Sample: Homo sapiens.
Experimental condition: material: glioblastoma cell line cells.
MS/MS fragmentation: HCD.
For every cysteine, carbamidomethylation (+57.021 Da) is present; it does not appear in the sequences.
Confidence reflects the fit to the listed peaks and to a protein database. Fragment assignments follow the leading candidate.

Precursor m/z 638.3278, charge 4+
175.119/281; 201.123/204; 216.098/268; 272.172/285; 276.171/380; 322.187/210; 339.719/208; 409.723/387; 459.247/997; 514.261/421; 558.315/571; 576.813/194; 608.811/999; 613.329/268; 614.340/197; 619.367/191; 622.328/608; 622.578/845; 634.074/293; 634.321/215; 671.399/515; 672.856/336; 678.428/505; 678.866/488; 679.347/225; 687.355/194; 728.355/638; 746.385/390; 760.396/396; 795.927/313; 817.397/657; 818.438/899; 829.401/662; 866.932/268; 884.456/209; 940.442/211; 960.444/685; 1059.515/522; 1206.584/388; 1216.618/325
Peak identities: 175.119 (y1), 276.171 (int. FK), 322.187 (y2), 409.723 (y6++), 459.247 (y3), 514.261 (b4), 558.315 (y4), 576.813 (y10-CH4SO++), 608.811 (y10++), 613.329 (b5), 622.328 (precursor-CH4SO++++), 622.578 (precursor-CH4SO++++ iso1), 634.074 (precursor-NH3++++), 634.321 (precursor-NH3++++ iso1), 671.399 (y5), 672.856 (y11++), 728.355 (b6), 746.385 (y12++), 795.927 (y13++), 817.397 (b14++), 818.438 (y6), 829.401 (b7), 866.932 (b15++), 940.442 (b16++), 960.444 (b8), 1059.515 (b9), 1206.584 (b10), 1216.618 (y10)
Ranked matches:
* REDIVDTMVFKPSDVM(ox)LVHFR | 0.99
PTMs: oxidation on M16 | Molecular formula: C113H180N30O33S2 | Monoisotopic mass: 2549.2771 Da | Precursor mass error: +2.0 ppm | Explained intensity: 80% | From protein: Ataxin-2-like protein (ATXN2L, Q8WWM7) | Residues: 176-196 | Stretches of unproven order: R1-I4, P12-D14